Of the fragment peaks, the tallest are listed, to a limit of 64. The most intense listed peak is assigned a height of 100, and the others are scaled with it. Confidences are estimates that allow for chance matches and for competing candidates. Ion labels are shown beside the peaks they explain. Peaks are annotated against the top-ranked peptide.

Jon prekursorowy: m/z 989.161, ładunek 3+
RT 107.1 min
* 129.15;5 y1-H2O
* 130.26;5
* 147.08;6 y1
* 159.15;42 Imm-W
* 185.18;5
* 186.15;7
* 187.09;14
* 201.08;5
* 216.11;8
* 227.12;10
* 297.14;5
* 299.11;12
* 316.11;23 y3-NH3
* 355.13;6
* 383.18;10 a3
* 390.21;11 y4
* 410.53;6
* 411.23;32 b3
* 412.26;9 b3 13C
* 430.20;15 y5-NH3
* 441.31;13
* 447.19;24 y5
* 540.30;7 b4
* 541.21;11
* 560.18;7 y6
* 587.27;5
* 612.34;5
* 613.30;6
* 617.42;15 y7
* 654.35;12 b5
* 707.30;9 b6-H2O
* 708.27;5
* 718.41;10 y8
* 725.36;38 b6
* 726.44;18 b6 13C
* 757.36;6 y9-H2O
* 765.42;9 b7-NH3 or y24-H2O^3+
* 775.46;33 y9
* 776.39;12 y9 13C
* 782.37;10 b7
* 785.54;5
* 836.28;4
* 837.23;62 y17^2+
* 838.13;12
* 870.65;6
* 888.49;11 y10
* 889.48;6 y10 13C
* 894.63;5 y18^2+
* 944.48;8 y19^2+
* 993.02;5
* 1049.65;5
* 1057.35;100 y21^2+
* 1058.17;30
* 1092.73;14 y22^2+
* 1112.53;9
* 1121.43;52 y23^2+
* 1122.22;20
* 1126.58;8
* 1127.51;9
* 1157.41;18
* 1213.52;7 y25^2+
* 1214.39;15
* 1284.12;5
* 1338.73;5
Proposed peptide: [Gln->pyro-Glu]-QLWENAGAPEVDPDRFAVVIGTGLGGGEK [99%]
Mods: cyclisation to pyroglutamate on the N-terminus | Molecular formula: C132H201N35O43 | Monoisotopic mass: 2964.4618 Da | Explained intensity: 69% | Protein: 3-oxoacyl-(Acyl-carrier-protein) synthase 1 KasA (kasA, I7FPP0) | Location: 93-121 | Taxon: Mycolicibacterium smegmatis | Neutral mass: 2964.461 Da | Order taken from the database: Q1-W3, P9-E10, P13-V19, G26-E28

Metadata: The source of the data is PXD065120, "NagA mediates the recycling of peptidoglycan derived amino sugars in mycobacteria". Material from Mycolicibacterium smegmatis was analysed. Proteins were subjected to digestion with trypsin. The spectra were recorded on Orbitrap Fusion. Fragment masses are of low resolution, good to about 0.5 m/z.